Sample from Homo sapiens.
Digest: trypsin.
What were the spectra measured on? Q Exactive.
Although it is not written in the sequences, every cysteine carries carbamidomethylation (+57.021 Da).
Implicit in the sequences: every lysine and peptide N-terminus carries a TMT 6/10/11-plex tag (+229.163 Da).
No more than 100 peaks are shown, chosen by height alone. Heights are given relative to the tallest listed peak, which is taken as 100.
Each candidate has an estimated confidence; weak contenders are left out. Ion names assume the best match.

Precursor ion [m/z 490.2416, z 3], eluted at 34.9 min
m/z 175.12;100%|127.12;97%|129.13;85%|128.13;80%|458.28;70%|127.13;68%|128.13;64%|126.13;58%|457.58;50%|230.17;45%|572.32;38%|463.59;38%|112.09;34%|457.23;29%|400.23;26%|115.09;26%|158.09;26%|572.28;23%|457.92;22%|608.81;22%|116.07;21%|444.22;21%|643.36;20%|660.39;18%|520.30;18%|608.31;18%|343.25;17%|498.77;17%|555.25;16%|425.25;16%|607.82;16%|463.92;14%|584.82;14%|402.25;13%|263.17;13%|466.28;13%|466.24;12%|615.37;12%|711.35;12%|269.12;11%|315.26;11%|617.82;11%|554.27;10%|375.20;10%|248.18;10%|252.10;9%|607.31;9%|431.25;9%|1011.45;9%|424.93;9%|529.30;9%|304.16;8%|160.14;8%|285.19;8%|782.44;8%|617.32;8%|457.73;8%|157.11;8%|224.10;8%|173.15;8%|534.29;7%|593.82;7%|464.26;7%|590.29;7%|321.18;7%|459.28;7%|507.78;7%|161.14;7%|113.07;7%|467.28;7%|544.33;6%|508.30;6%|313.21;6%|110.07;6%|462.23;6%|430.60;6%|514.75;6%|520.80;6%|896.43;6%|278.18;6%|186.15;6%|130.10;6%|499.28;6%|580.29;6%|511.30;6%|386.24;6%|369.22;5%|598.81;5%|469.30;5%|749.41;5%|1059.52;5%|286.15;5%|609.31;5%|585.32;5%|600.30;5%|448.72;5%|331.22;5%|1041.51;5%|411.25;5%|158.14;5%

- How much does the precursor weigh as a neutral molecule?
  1467.703 Da [(m/z − 1.00728) × 3].

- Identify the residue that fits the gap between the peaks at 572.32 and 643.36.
  The match is alanine (A): gap 71.04, residue mass 71.04.

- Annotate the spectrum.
  112.09 imm R-NH3, 126.13 reporter ion, 127.12 reporter ion, 127.13 reporter ion, 128.13 reporter ion, 128.13 reporter ion, 129.13 reporter ion, 157.11 y1-H2O, 158.09 y1-NH3, 175.12 y1, 230.17 whole tag, 286.15 y2-H2O, 304.16 y2, 315.26 a1, 343.25 b1, 375.20 y3, 400.23 b5^2, 444.22 y4-H3PO4, 457.23 y8-H3PO4^2, 457.58 precursor-H3PO4^3, 457.73 y8-H3PO4^2 M+1, 457.92 precursor-H3PO4^3 M+1, 458.28 b2, 459.28 b2 M+1, 464.26 b6^2, 498.77 b7-H3PO4^2, 499.28 b7-H3PO4^2 M+1, 514.75 y9-H3PO4^2, 534.29 b8-H3PO4^2, 544.33 a3, 572.28 y5-H3PO4, 572.32 b3, 598.81 b9-H3PO4^2, 615.37 a4, 643.36 b4, 782.44 b5-NH3

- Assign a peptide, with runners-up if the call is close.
  LDNARQS[+79.9663]AER (99%)

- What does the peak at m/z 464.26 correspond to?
  m/z 464.26: b6^2, the first 6 residues (LDNARQ), charge 2+.

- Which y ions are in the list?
  y1, y2 and y3.